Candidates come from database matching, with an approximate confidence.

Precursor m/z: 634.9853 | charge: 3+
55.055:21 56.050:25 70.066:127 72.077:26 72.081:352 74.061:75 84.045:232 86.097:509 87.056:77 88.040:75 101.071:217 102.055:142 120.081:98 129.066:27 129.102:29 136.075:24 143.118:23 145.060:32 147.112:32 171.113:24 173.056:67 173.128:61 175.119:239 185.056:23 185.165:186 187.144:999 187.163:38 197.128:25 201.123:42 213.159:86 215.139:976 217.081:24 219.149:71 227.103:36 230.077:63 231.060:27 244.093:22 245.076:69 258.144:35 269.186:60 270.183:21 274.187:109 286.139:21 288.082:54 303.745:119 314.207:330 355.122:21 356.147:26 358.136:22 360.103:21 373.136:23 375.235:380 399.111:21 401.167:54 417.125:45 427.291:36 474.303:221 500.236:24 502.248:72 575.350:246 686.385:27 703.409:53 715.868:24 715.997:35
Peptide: TLVLGDDEQDNQTVTVR (0.99)
Formula: C78H131N23O32
Calculated monoisotopic mass: 1901.9330 Da
Bond coverage: 9 of 16
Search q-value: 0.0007
Species: Fructobacillus tropaeoli
Order not shown by the fragments: T1-L2, G5-N11
Peak assignments:
55.055 21 n/a
56.050 25 n/a
70.066 127 n/a
72.077 26 n/a
72.081 352 imm(V)
74.061 75 a1
84.045 232 imm(E-H2O)
86.097 509 imm(L/I)
87.056 77 imm(N)
88.040 75 imm(D)
101.071 217 imm(Q)
102.055 142 imm(E)
120.081 98 n/a
129.066 27 n/a
129.102 29 n/a
136.075 24 n/a
143.118 23 internal LG-CO
145.060 32 internal GD-CO
147.112 32 n/a
171.113 24 internal LG
173.056 67 internal GD
173.128 61 internal TV-CO
175.119 239 y1
185.056 23 n/a
185.165 186 internal LV-CO
187.144 999 a2
187.163 38 n/a
197.128 25 b2-H2O
201.123 42 internal TV
213.159 86 internal LV
215.139 976 b2
217.081 24 internal DE-CO
219.149 71 n/a
227.103 36 n/a
230.077 63 internal DN
231.060 27 internal DD
244.093 22 internal QD
245.076 69 internal DE
258.144 35 n/a
269.186 60 n/a
270.183 21 internal VLG
274.187 109 y2
286.139 21 internal LGD
288.082 54 internal GDD
303.745 119 n/a
314.207 330 b3
355.122 21 internal DEQ-H2O
356.147 26 n/a
358.136 22 internal QDN
360.103 21 internal DDE
373.136 23 internal DEQ
375.235 380 y3
399.111 21 n/a
401.167 54 internal LGDD
417.125 45 internal GDDE
427.291 36 b4
474.303 221 y4
500.236 24 n/a
502.248 72 n/a
575.350 246 y5
686.385 27 y6-NH3
703.409 53 y6
715.868 24 n/a
715.997 35 n/a

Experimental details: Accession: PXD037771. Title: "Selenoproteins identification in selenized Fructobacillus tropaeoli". The sample was sourced from Fructobacillus tropaeoli. Sample conditions: strain: CRL 2034; material: cell-free extract; medium: MRSf; time: 24 h growth; extract: size-exclusion chromatography selenium peak fraction, trypsin digest. Proteins were digested with trypsin. Run on Q Exactive HF, fragmented with HCD.